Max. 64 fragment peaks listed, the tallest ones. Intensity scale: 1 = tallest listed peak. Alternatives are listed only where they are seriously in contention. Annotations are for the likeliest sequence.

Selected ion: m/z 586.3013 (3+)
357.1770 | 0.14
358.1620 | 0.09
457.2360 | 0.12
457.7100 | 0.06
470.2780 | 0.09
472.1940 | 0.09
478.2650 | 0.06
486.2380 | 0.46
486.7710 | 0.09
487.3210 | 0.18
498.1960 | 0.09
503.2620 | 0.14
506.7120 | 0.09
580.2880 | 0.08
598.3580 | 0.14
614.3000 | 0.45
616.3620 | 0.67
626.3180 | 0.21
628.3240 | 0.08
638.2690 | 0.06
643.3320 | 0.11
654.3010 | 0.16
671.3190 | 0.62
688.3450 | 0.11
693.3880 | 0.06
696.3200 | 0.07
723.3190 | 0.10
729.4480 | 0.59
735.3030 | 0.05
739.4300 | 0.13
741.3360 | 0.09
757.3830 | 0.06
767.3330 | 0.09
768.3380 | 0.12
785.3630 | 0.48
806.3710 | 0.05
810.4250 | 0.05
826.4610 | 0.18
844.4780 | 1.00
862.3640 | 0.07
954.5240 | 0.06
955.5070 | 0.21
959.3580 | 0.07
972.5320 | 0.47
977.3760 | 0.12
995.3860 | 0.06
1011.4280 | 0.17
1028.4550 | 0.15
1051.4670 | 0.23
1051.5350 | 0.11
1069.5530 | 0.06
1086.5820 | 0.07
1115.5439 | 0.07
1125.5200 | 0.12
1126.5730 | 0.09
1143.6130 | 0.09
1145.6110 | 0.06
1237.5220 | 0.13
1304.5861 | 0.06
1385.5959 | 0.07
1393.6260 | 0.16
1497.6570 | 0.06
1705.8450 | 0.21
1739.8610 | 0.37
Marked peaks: [(487.3210, "y4"), (616.3620, "y5 +E"), (729.4480, "y6 +L"), (844.4780, "y7 +D"), (972.5320, "y8 +Q"), (486.7710, "y8 2+"), (1086.5820, "y9 +N"), (1143.6130, "y10 +G"), (486.2380, "b4"), (614.3000, "b5 +Q"), (671.3190, "b6 +G"), (785.3630, "b7 +N"), (1028.4550, "b9 +QD"), (598.3580, "y5-H2O"), (826.4610, "y7-H2O"), (954.5240, "y8-H2O"), (955.5070, "y8-NH3"), (478.2650, "y8-NH3 2+"), (1069.5530, "y9-NH3"), (1126.5730, "y10-NH3"), (654.3010, "b6-NH3"), (768.3380, "b7-NH3"), (1011.4280, "b9-NH3"), (580.2880, "precursor-H2O 3+"), (357.1770, "internal QDL"), (358.1620, "internal DLE")]
Assignment: NRTNQGNQDLENLIK, probability 0.99
Modifications: none | Formula: C71H121N25O27 | Explained intensity: 63% | Backbone bonds with an ion: 8 of 14 | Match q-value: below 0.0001 | From protein: Sciellin (SCEL, O95171) | Location: 441-455 | Neutral mass: 1755.882 Da | Residues the ladder does not order: N1-N4, N12-K15

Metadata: The biological source of the sample is Homo sapiens. Sample details: material: esophageal biopsy. Proteins were cut into peptides with trypsin. Spectra from timsTOF Pro 2.